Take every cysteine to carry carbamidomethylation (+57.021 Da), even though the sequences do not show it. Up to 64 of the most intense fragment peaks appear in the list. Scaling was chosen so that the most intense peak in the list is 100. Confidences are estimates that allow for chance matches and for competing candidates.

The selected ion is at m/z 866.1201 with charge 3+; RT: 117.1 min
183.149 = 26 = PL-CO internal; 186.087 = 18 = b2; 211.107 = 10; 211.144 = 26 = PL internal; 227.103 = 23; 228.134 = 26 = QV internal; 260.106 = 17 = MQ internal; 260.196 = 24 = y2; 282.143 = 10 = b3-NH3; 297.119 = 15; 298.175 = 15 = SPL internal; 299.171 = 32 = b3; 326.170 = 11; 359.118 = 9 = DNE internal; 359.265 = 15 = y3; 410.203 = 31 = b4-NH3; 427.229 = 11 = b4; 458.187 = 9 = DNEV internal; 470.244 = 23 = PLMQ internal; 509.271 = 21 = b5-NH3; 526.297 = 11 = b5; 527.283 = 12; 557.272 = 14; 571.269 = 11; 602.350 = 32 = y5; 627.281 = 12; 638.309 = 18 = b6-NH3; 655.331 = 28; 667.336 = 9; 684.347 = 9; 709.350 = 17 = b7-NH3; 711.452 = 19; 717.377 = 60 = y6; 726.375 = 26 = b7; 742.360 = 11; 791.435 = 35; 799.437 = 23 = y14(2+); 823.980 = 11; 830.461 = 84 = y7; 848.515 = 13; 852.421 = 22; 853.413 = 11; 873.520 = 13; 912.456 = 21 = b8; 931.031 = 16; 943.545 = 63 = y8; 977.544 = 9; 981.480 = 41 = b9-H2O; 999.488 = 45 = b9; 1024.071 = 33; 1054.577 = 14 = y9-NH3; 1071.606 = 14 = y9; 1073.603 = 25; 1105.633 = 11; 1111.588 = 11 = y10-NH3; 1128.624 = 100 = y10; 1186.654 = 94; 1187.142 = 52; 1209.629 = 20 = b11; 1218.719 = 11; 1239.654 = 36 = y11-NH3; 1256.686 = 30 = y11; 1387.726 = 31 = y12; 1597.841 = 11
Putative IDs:
* QGIQVEAWSPLMQGQLLDNEVLK, 99%
Modifications: none
Chemical formula: C115H186N30O36S
Calculated mass: 2595.3367 Da
Intensity explained: 65%
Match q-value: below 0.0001
Protein: Glyoxal/methylglyoxal reductase (BATR1942_14645, A0ABM5M157)
Organism: Bacillus atrophaeus
Residues the ladder does not order: Q1-G2, E6-A7, P10-L11, N19-E20, L22-K23

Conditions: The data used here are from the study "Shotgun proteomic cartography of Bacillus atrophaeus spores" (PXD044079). The sample analysed here came from Bacillus atrophaeus ATCC 9372. Sample details: strain: ATCC 9372; material: spores; extract: SDS-PAGE single band, trypsin digest. Cleaved with trypsin. Measurements were performed with Q Exactive HF as the instrument.